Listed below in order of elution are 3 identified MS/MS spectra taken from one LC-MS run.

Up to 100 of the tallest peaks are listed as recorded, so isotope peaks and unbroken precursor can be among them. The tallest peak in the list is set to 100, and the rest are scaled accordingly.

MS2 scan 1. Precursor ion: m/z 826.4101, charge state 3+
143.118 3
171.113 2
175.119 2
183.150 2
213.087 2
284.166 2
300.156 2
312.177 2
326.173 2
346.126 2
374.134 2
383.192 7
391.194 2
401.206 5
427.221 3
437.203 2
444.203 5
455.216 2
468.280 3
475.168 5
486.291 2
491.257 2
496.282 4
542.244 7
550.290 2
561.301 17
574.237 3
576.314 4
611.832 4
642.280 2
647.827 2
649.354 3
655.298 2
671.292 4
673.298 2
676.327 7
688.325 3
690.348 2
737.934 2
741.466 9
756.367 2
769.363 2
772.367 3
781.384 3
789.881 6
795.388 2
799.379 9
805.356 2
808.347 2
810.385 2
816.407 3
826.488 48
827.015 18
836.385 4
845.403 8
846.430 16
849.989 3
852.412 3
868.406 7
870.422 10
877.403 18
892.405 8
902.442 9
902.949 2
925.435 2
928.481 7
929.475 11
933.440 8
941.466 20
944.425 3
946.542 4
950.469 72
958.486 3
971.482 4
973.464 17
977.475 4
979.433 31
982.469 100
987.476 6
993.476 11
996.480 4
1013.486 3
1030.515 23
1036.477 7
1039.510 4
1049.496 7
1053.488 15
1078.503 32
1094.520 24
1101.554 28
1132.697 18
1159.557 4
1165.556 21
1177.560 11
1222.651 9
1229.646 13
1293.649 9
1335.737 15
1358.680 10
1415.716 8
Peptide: GLETLPLTDDEKATM(ox)GLDGLSER (99%)
Protein: Fructose-bisphosphate aldolase 1 (ald-1, Q8I8I2)
Residues the ladder does not order: G1-L2, P6-L7, T8-D9, D10-E11, G16-L17, S21-E22
Identified fragments: a2 (143.118), b2 (171.113), y1 (175.119), b3 (300.156), b4-H2O (383.192), y3 (391.194), b4 (401.206), PLTD internal (427.221), b5-H2O (496.282), PLTDD internal (542.244), y5 (561.301), b12-H2O^2 (647.827), PLTDDE internal (671.292), y6 (676.327), y14^2 (769.363), y16-CH4SO^2 (845.403), y8 (846.430), y16^2 (877.403), y17-NH3^2 (925.435), y9-CH4SO (929.475), y18-CH4SO^2 (950.469), y18-H2O^2 (973.464), y18^2 (982.469), b19^2 (987.476), y9 (993.476), y10-CH4SO (1030.515), y10 (1094.520), y11-CH4SO (1101.554), y11 (1165.556), y12-CH4SO (1229.646), y12 (1293.649)

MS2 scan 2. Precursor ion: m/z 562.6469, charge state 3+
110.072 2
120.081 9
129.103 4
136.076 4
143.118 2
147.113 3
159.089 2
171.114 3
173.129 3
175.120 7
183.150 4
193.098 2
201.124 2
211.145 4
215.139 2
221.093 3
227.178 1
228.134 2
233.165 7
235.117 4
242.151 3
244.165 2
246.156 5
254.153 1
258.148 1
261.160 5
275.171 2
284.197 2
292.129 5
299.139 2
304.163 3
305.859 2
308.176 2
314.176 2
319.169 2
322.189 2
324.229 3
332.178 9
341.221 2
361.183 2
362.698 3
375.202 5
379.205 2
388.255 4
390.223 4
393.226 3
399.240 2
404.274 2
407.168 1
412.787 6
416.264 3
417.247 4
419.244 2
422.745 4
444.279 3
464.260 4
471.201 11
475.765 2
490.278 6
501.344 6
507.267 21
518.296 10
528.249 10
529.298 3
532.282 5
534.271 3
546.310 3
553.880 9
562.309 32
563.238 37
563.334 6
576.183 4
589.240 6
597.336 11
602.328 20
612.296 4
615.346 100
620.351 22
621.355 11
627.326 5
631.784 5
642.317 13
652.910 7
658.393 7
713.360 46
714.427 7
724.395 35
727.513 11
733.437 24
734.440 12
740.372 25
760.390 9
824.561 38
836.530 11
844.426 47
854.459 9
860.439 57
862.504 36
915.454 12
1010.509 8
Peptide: VALFLNLANDPTIER (99%)
Protein: Vacuolar proton pump subunit B (BN1205_070070, B9PQR4)
Residues the ladder does not order: V1-A2, F4-N6, N9-D10
Identified fragments: immonium F (120.081), a2 (143.118), b2 (171.114), y1 (175.120), b3 (284.197), y2 (304.163), y5^2 (308.176), LNL internal (341.221), FLN internal (375.202), y3-H2O (399.240), y3 (417.247), y4 (518.296), y5-H2O (597.336), y5 (615.346), b6 (658.393), y7 (844.426), y8 (915.454)
Further peaks fit a co-eluting peptide: FLQLLGGAFR/2 at m/z 561.33, with b2 (261.160), y2 (322.189), y3 (393.226), y5 (507.267), y6 (620.351), y7 (733.437)

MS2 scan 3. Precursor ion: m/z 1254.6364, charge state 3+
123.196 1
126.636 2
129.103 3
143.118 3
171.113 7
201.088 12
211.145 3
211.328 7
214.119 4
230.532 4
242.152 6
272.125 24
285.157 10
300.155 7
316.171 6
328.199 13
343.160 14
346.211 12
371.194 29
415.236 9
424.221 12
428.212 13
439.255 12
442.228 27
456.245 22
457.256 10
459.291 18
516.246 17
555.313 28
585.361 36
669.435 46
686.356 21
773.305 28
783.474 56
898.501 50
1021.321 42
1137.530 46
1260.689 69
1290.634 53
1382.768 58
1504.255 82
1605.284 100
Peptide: AVAEALMANELAGAALDVFEEEKEFSKDNPLIQAK (90%)
Protein: D-3-phosphoglycerate dehydrogenase (BN1205_091750, B9PNE7)
Residues the ladder does not order: A1-V2, A8-E24, F25-K27, P30-L31, Q33-K35
Identified fragments: y1-H2O (129.103), a2 (143.118), b2 (171.113), b3 (242.152), AEA internal (272.125), VAE internal (300.155), ALM internal (316.171), y3-H2O (328.199), y3 (346.211), b4 (371.194), b5-H2O (424.221), ANEL internal (428.212), b5 (442.228), y4 (459.291), b6 (555.313), y6 (669.435), b7 (686.356), y7 (783.474), y8 (898.501), y11 (1260.689)

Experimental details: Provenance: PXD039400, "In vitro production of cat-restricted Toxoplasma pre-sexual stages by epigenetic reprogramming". The study's record names Homo sapiens and Toxoplasma gondii RH. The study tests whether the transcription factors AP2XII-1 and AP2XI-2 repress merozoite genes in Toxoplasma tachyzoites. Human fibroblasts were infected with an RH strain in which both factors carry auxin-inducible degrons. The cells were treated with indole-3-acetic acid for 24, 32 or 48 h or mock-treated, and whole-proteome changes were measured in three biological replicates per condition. Infected human fibroblasts were lysed in cell lysis buffer. Proteins were stacked on a NuPAGE gel and digested in-gel with trypsin. NanoLC-MS/MS used a 200 cm µPAC column, a 360-min gradient and a Q Exactive HF. The sample: strain: RH AP2XII-1 mAID / AP2XI-2 mAID; material: infected human foreskin fibroblast cells; genotype: AP2XII-1 and AP2XI-2 conditional double knockdown (auxin-inducible degron); treatment: indole-3-acetic acid (AP2 depletion); time: 48 h; medium: DMEM with 10% fetal bovine serum. The proteins were cleaved with trypsin. The experiment used Q Exactive HF as its mass spectrometer.